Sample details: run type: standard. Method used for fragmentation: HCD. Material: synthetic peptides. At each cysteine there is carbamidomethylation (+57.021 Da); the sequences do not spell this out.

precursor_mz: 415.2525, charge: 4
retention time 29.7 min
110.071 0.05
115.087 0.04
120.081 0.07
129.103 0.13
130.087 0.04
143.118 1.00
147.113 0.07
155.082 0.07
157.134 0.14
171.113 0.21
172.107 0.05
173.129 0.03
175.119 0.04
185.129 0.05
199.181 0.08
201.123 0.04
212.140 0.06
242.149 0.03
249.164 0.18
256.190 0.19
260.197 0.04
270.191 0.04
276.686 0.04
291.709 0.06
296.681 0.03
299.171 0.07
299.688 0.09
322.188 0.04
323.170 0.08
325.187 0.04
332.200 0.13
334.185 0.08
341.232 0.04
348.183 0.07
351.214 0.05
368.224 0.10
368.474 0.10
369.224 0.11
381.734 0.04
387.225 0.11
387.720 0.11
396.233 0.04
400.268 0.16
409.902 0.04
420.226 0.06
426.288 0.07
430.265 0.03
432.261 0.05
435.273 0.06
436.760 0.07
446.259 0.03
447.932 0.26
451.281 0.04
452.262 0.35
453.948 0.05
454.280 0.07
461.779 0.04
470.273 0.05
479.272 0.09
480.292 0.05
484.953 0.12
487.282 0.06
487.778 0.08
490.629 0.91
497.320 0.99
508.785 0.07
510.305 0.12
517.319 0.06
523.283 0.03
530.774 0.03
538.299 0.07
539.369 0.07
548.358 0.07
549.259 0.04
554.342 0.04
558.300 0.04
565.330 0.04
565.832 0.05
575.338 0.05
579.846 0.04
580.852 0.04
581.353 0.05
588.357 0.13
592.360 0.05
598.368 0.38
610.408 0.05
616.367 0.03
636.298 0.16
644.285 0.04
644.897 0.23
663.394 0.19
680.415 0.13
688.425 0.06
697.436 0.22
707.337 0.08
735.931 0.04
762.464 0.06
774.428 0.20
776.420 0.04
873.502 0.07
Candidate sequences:
* GLQALRPPQVTPPRK [almost certain]
Molecular formula: C74H128N24O19 | Calculated monoisotopic mass: 1656.9788 Da | Precursor mass error: +1.3 ppm | Bond coverage: 11 of 14
Assignments: 129.103: y1-H2O | 130.087: y1-NH3 | 143.118: a2 | 147.113: y1 | 171.113: b2 | 249.164: y4²⁺ | 299.171: b3 | 299.688: y5²⁺ | 323.170: int(PPQ) | 325.187: int(PQV) | 341.232: int(ALR) | 351.214: int(RPP) | 400.268: y3 | 430.265: y11³⁺ | 452.262: int(TPPR) | 453.948: y12³⁺ | 454.280: y12³⁺ isotope | 461.779: y8²⁺ | 479.272: int(RPPQ) | 480.292: y4-NH3 | 497.320: y4 | 510.305: y9²⁺ | 579.846: y10-NH3²⁺ | 588.357: y10²⁺ | 598.368: y5 | 644.897: y11²⁺ | 680.415: y12²⁺ | 697.436: y6 | 735.931: y13-NH3²⁺